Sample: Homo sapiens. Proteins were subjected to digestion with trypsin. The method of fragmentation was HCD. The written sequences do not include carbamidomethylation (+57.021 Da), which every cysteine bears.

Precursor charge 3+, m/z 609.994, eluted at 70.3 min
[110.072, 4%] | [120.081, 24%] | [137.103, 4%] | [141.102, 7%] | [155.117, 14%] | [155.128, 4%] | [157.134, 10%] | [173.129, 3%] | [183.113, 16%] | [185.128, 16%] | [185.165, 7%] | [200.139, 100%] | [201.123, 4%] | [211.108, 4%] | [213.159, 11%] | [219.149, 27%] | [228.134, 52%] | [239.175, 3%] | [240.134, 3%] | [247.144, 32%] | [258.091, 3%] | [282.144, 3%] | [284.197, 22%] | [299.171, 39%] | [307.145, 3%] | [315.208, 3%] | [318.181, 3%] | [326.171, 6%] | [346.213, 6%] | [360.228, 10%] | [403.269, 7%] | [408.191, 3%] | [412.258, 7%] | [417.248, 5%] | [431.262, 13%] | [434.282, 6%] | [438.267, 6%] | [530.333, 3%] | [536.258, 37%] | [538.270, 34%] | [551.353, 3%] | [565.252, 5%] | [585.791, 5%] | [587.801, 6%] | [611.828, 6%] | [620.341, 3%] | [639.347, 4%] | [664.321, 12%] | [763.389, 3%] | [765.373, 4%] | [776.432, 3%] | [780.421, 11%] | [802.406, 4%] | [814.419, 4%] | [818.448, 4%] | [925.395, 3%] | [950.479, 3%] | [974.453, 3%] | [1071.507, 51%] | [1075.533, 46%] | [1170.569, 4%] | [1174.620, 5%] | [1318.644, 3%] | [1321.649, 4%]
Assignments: 307.145 y2; 408.191 y3; 620.341 y5; 814.419 y7; 974.453 y8; 1071.507 y9; 536.258 y9(2+); 1170.569 y10; 585.791 y10(2+); 228.134 b2; 299.171 b3; 412.258 b4; 211.108 b2-NH3; 282.144 b3-NH3; 200.139 a2; 157.134 int IA-CO; 173.129 int VT-CO; 183.113 int VT-H2O; 185.128 int IA; 185.165 int IV-CO; 201.123 int VT; 213.159 int IV; 219.149 int VF-CO; 247.144 int VF; 258.091 int PC; 284.197 int AIV; 346.213 int VFV; 360.228 int IVF; 431.262 int AIVF; 565.252 int PCGHL; 664.321 int PCGHLV; 110.072 immonium H; 120.081 immonium F
Suggested sequence: NIAIVFVPCGHLVTCK (99%)
Chemical formula: C82H134N22O21S2
Explained intensity: 71%
Bond coverage: 10 of 15
Species: Homo sapiens
Precursor neutral mass: 1826.960 Da